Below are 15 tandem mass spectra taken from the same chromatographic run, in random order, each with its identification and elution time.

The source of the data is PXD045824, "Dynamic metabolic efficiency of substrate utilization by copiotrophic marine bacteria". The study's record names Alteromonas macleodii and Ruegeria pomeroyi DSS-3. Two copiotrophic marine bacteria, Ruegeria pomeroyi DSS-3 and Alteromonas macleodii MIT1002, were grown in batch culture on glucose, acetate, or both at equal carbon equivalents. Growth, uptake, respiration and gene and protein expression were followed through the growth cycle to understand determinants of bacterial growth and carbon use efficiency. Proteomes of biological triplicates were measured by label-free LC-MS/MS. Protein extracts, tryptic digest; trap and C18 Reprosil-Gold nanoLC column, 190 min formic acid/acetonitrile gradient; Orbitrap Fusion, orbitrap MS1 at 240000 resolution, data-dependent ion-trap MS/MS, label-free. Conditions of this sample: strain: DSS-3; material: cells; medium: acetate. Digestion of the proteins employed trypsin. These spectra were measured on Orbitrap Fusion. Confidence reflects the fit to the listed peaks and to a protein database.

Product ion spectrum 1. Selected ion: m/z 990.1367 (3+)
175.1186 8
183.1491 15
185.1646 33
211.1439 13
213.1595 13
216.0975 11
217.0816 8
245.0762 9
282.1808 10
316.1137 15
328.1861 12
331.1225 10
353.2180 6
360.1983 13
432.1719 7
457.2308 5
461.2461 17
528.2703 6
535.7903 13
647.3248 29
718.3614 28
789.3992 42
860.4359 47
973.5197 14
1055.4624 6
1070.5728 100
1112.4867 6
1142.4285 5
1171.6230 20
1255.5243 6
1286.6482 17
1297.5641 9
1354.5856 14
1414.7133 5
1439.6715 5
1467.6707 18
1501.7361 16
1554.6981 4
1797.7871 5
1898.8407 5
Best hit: VIDEAMQMHGGQGISQDTPLAAAWTGQR 0.99
Interpreted peaks:
175.12: y1
183.15: internal PL-28
185.16: a2
211.14: internal PL
213.16: b2
216.10: internal SQ
217.08: internal DT
245.08: internal DE
282.18: internal PLA
316.11: internal DEA
328.19: b3
331.12: internal SQD
353.22: internal PLAA
360.20: y3
432.17: internal SQDT
457.23: b4
461.25: y4
528.27: b5
535.79: y10(2+)
647.32: y5
718.36: y6
789.40: y7
860.44: y8
973.52: y9
1055.46: b9
1070.57: y10
1112.49: b10
1171.62: y11
1286.65: y12
1297.56: b12
1354.59: b13
1414.71: y13
1439.67: a14
1467.67: b14
1501.74: y14
1554.70: b15
1797.79: b17
1898.84: b18
tR = 101.7 min

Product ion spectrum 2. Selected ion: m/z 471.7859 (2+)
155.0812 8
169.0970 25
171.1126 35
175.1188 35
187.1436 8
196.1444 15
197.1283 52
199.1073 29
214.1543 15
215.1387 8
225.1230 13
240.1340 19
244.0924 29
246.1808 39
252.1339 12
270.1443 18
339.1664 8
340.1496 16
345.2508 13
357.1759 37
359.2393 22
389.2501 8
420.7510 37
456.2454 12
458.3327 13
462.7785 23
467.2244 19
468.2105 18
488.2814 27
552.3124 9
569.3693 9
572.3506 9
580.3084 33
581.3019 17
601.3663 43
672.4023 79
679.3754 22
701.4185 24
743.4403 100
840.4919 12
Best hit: QLDQLVVK 0.99
Interpreted peaks:
214.15: a2
225.12: b2-17
246.18: y2
339.17: b3-18
340.15: b3-17
345.25: y3
357.18: b3
456.25: internal DQLV
458.33: y4
462.78: parent-18(2+)
467.22: b4-18
468.21: b4-17
569.37: y5-17
580.31: b5-18
679.38: b6-18
701.42: y6
Likely also present: TPAALEAIR/2 at m/z 471.27, with y1 175.12, b2 199.11, b3 270.14, y3 359.24, y4 488.28, y5 601.37, y6 672.40, y7 743.44, y8 840.49
tR = 65.6 min

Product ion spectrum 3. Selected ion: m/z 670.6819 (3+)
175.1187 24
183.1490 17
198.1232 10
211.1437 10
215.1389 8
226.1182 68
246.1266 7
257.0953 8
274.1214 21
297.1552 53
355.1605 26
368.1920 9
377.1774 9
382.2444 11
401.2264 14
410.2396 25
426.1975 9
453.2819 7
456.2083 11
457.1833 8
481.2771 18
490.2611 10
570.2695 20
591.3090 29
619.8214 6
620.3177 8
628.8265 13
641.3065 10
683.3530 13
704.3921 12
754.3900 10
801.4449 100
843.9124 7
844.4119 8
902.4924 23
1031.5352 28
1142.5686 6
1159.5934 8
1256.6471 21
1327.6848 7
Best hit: LC(+57.02)PQAIAPQETPLTLSDR 0.99
Interpreted peaks:
175.12: y1
183.15: internal PL-28
198.12: internal PQ-28
211.14: internal PL
215.14: internal LT
226.12: internal PQ
246.13: a2
274.12: b2
297.16: internal PQA
355.16: internal PQE
377.18: y3
401.23: y7(2+)
410.24: internal PQAI
426.20: internal APQE
456.21: internal PQET
457.18: internal C(+57.02)PQA
481.28: internal PQAIA
490.26: y4
570.27: b5
591.31: y5
619.82: y11-18(2+)
620.32: y11-17(2+)
628.83: y11(2+)
683.35: b6
704.39: y6
754.39: b7
801.44: y7
902.49: y8
1031.54: y9
1142.57: y10-17
1159.59: y10
1256.65: y11
1327.68: y12
tR = 92.0 min

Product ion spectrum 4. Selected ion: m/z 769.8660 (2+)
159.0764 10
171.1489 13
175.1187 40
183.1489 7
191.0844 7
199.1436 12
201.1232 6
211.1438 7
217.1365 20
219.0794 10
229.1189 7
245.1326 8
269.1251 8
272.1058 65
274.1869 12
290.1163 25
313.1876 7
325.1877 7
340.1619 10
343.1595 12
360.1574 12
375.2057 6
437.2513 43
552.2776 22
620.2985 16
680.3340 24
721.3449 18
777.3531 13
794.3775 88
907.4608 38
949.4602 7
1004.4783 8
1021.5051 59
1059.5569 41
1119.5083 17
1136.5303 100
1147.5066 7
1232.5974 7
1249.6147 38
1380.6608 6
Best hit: ASMLDNLNQDYVR 0.99
Interpreted peaks:
159.08: b2
175.12: y1
191.08: internal SM-28
201.12: internal LD-28
217.14: internal ML-28
219.08: internal SM
229.12: internal LD
245.13: internal ML
272.11: b3-18
274.19: y2
290.12: b3
343.16: internal LDN
360.16: internal MLD
437.25: y3
552.28: y4
680.33: y5
777.35: y6-17
794.38: y6
907.46: y7
1004.48: y8-17
1021.51: y8
1119.51: y9-17
1136.53: y9
1232.60: y10-17
1249.61: y10
1380.66: y11
tR = 90.6 min

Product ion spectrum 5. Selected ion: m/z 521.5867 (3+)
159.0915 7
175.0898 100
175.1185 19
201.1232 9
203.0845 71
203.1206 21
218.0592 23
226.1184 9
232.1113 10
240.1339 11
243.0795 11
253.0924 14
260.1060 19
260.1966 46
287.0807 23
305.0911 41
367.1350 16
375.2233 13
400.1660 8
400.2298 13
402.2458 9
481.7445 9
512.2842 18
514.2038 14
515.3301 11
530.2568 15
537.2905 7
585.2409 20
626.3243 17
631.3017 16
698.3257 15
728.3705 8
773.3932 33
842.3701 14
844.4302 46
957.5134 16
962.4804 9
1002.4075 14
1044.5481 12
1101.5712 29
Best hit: AMVC(+57.02)GSLAFNHDIK 0.99
Interpreted peaks:
175.09: a2
201.12: internal SL
203.08: b2
218.06: internal C(+57.02)G
232.11: internal VC(+57.02)-28
253.09: internal HD
260.11: internal VC(+57.02)
260.20: y2
287.08: internal C(+57.02)GS-18
305.09: internal C(+57.02)GS
367.14: internal NHD
375.22: y3
512.28: y4
514.20: internal FNHD
626.32: y5
631.30: y11(2+)
773.39: y6
844.43: y7
957.51: y8
1044.55: y9
1101.57: y10
tR = 75.6 min

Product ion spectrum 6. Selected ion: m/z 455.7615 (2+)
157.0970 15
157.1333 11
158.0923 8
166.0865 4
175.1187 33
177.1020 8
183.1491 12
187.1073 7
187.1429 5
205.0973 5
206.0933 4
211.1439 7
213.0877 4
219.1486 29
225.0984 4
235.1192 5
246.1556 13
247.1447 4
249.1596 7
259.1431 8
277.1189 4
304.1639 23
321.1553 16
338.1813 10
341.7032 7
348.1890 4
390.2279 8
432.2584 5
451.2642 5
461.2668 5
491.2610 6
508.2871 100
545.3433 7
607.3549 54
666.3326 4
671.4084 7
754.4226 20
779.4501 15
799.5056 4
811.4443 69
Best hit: VGFVGLYR 0.99
Interpreted peaks:
157.10: b2
158.09: y1-17
175.12: y1
177.10: internal GF-28
205.10: internal GF
219.15: internal FV-28
247.14: internal FV
304.16: b3
321.16: y2-17
338.18: y2
451.26: y3
491.26: y4-17
508.29: y4
607.35: y5
754.42: y6
811.44: y7
tR = 84.1 min

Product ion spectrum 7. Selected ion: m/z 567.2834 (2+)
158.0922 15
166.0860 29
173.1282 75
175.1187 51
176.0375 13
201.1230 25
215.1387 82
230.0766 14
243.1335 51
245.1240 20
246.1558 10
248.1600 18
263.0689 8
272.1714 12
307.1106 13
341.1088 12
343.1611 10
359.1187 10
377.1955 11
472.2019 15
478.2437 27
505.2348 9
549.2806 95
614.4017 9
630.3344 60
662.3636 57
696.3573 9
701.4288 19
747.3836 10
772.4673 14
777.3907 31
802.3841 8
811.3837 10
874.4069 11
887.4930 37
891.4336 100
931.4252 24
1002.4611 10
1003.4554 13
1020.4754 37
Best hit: IENDIATMAR 0.99
Interpreted peaks:
158.09: y1-17
175.12: y1
215.14: a2
230.08: internal ND
243.13: b2
246.16: y2
341.11: internal END-18
343.16: internal NDI
359.12: internal END
377.20: y3
472.20: b4
478.24: y4
549.28: y5
662.36: y6
777.39: y7
874.41: y8-17
891.43: y8
1002.46: y9-18
1003.46: y9-17
1020.48: y9
tR = 62.7 min

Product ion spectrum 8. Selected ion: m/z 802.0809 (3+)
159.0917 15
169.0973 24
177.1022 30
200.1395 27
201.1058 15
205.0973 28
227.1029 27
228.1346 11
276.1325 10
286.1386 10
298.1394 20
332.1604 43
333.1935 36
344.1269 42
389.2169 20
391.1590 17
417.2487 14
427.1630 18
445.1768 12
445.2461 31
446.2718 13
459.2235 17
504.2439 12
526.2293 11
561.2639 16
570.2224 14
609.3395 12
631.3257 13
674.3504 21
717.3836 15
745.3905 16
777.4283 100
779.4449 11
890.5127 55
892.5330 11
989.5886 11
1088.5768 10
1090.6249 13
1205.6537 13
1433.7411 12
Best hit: GFADLGIAPEPMDTVLPAYLWK 0.99
Interpreted peaks:
159.09: imm(W)
169.10: internal AP
177.10: a2
205.10: b2
227.10: internal PE
276.13: b3
286.14: internal DLG
298.14: internal APE
332.16: internal PAY
333.19: y2
344.13: internal PMD
389.22: y6(2+)
391.16: b4
445.18: internal PMDT
445.25: internal LPAY
446.27: y3
504.24: b5
561.26: b6
570.22: internal PEPMD
609.34: y4
631.33: internal PAYLW
674.35: b7
717.38: y12(2+)
745.39: b8
777.43: y6
890.51: y7
989.59: y8
1090.62: y9
1205.65: y10
1433.74: y12
tR = 140.5 min

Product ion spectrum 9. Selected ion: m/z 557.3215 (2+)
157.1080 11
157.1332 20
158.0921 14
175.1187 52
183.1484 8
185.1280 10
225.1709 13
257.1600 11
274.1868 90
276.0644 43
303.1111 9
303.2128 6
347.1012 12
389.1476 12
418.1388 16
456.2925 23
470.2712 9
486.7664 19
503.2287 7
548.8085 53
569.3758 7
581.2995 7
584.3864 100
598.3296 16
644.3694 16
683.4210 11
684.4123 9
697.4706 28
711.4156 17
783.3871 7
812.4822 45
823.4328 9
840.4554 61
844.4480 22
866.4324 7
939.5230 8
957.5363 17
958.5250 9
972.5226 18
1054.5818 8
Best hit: RLAEAGIEVR 0.99
Interpreted peaks:
157.11: y1-18
157.13: internal LA-28
158.09: y1-17
175.12: y1
185.13: internal LA
257.16: y2-17
274.19: y2
470.27: b4
548.81: parent-17(2+)
581.30: b6-17
598.33: b6
644.37: y6
683.42: a7
711.42: b7
823.43: b8-17
840.46: b8
844.45: y8
939.52: b9
957.54: y9
Likely also present: AAC(+57.02)DLPALRK/2 at m/z 557.80, with b3 303.11, y2 303.21, b4 418.14, y5 584.39, y6 697.47, y8 972.52
tR = 52.2 min

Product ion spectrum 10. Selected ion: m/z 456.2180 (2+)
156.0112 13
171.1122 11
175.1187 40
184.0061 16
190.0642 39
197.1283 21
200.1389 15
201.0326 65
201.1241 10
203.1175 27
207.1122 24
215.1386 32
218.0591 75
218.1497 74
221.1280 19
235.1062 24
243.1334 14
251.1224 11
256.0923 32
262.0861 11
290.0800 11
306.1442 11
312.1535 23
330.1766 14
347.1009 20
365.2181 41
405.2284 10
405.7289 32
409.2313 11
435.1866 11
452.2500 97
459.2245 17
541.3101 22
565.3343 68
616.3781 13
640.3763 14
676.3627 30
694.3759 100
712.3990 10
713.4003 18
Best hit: GC(+57.02)EISFAK 0.99
Interpreted peaks:
190.06: a2
200.14: y2-18
201.12: y2-17
207.11: internal SF-28
215.14: internal EI-28
218.06: b2
218.15: y2
235.11: internal SF
243.13: internal EI
262.09: internal C(+57.02)E-28
290.08: internal C(+57.02)E
306.14: internal SFA
347.10: b3
365.22: y3
452.25: y4
565.33: y5
676.36: y6-18
694.38: y6
tR = 57.9 min

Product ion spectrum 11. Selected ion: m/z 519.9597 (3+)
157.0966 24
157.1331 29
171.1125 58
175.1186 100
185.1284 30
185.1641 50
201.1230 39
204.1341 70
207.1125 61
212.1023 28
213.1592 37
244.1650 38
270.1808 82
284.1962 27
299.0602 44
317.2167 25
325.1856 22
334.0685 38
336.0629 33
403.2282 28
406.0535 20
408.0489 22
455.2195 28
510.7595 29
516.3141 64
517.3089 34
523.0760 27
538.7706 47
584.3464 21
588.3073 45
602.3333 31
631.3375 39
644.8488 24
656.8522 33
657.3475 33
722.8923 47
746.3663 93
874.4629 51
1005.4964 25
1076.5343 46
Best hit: IGVLVAMKGGDEALGK 0.99
Interpreted peaks:
171.11: b2
204.13: y2
270.18: b3
284.20: internal LVA
317.22: y3
538.77: y11(2+)
588.31: y12(2+)
644.85: y13(2+)
722.89: y15(2+)
746.37: y8
874.46: y9
1005.50: y10
1076.53: y11
tR = 82.4 min

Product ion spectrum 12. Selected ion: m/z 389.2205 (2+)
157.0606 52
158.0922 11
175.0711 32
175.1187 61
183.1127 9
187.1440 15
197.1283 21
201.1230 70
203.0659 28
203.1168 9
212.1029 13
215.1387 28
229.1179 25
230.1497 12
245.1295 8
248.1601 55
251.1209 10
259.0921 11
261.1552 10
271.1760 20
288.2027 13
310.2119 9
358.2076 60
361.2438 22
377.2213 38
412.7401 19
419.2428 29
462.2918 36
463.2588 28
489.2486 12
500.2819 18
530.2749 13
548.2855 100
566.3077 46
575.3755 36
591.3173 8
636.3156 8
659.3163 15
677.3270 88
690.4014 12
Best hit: SDLTLTK 0.99
Interpreted peaks:
175.07: a2
203.07: b2
230.15: y2-18
248.16: y2
361.24: y3
462.29: y4
575.38: y5
690.40: y6
tR = 45.3 min

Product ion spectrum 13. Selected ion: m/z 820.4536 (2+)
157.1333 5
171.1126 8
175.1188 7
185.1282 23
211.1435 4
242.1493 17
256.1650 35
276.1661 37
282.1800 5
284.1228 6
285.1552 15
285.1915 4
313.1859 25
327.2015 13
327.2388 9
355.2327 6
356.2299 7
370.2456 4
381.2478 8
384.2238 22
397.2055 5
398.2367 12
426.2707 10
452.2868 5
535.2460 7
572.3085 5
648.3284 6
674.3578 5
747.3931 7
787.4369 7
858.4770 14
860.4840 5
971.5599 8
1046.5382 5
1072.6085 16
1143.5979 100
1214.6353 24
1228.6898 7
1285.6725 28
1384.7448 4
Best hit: IAAVAAPGEIVISGDTR 0.99
Interpreted peaks:
157.13: a2
175.12: y1
185.13: b2
242.15: internal AAV
256.17: b3
276.17: y2
284.12: internal PGE
313.19: internal AAVA
327.24: a4
355.23: b4
397.21: internal PGEI
426.27: b5
535.25: y5
572.31: y11(2+)
648.33: y6
747.39: y7
860.48: y8
1046.54: y10
1143.60: y11
1214.64: y12
1285.67: y13
1384.74: y14
Likely also present: VADQGVTIAIANSGGLR/2 at m/z 821.45, with b2 171.11, y7 674.36, y8 787.44, y9 858.48, y10 971.56, y11 1072.61
tR = 85.7 min

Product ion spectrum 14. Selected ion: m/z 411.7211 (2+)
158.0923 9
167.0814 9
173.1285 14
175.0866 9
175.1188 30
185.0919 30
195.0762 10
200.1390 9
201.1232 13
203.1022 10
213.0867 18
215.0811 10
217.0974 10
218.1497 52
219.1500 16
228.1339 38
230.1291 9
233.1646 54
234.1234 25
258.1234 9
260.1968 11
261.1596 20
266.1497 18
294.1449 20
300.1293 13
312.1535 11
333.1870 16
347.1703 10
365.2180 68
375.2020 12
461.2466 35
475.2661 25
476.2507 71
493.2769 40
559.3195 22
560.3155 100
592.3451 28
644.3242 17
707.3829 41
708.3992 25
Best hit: ETVQFAK 0.99
Interpreted peaks:
200.14: y2-18
201.12: y2-17
203.10: a2
213.09: b2-18
218.15: y2
312.15: b3-18
347.17: internal QFA
365.22: y3
375.20: internal VQF
475.27: y4-18
476.25: y4-17
493.28: y4
592.35: y5
Likely also present: IFVQSAR/2 at m/z 410.74, with y1 175.12, b2 261.16, y3 333.19, y4 461.25, y5 560.32, y6 707.38
tR = 44.3 min

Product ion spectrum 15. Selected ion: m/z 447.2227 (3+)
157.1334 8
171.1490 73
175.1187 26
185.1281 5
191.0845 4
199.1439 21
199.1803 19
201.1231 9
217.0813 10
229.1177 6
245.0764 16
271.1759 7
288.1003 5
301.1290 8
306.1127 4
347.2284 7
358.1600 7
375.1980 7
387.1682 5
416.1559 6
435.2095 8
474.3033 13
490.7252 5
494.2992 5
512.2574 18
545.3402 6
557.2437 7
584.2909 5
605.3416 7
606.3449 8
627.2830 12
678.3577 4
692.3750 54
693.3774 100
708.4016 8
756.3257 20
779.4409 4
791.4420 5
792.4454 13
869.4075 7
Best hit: LLDEIEDHAER 0.99
Interpreted peaks:
175.12: y1
199.18: a2
358.16: internal LDE
375.20: y3
435.21: y7(2+)
490.73: y8-18(2+)
512.26: y4
557.24: y9(2+)
627.28: y5
756.33: y6
869.41: y7
Likely also present: VVSMSVIR/2 at m/z 445.76, with b2 199.14, y4 474.30, y5 605.34, y6 692.38, y7 791.44
tR = 65.3 min